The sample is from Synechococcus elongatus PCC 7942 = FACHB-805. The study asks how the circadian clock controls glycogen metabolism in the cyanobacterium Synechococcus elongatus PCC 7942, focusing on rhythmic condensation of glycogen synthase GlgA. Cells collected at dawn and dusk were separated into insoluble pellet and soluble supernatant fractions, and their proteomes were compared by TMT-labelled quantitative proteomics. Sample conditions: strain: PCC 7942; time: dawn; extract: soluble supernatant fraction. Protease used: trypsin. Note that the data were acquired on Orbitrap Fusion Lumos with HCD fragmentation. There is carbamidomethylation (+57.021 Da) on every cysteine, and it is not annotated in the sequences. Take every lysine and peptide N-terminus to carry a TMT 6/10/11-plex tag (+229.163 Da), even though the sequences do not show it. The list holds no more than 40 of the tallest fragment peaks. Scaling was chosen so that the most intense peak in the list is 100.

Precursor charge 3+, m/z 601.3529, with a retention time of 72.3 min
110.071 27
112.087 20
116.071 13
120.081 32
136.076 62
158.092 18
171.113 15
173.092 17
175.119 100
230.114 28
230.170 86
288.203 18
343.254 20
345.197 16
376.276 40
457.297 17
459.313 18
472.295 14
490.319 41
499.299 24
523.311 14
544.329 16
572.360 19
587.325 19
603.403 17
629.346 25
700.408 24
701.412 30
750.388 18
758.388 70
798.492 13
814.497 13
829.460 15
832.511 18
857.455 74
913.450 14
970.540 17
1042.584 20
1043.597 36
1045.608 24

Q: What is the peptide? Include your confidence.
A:
  QVGDEVIGATLNK (prob. 99%)

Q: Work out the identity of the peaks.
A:
376.276 y1+ +K
490.319 y2+ +N
603.403 y3+ +L
832.511 y6+ +GAT
457.297 b2+ +QV
629.346 b4+ +GD
758.388 b5+ +E
857.455 b6+ +V
970.540 b7+ +I
814.497 y6-H2O+
829.460 a6+
230.114 int GAT
230.170 cleaved tag

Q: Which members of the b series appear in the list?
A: b2, b4, b5, b6 and b7.